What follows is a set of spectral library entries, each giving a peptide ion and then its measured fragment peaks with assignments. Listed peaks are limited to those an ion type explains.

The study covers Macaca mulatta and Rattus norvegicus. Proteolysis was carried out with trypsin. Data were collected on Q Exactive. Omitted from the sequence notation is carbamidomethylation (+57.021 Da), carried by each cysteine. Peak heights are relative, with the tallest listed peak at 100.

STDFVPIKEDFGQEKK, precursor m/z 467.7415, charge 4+
129.102 84 y1-H2O
130.086 14 y1-NH3
147.112 18 y1
161.092 31 a2
171.076 18 b2-H2O
183.149 52 PI-CO internal
189.086 22 b2
197.128 4 VP internal
211.144 18 PI internal
217.081 12 TD internal
235.107 100 DF-CO internal
242.186 6 IK internal
258.145 6 y4-NH3++
263.102 60 DF internal
275.207 16 y2
286.102 10 b3-H2O
304.113 8 b3
339.238 7 PIK internal
346.140 6 TDF-H2O internal
364.149 6 TDF internal
368.703 9 y6++
373.170 6 KED internal
433.171 7 b4-H2O
440.238 7 y11+++
554.783 31 y9++
583.308 18 PIKED internal
589.331 15 y5
611.328 10 y10++
650.849 6 y11-H2O++
651.344 8 y11-NH3++
659.852 69 y11++
709.383 13 y12++
730.377 6 PIKEDF internal
736.397 25 y6
851.424 20 y7
962.454 11 y8-H2O
980.464 31 y8
1108.562 36 y9
1221.646 7 y10
1318.703 5 y11
Est. probability: 0.99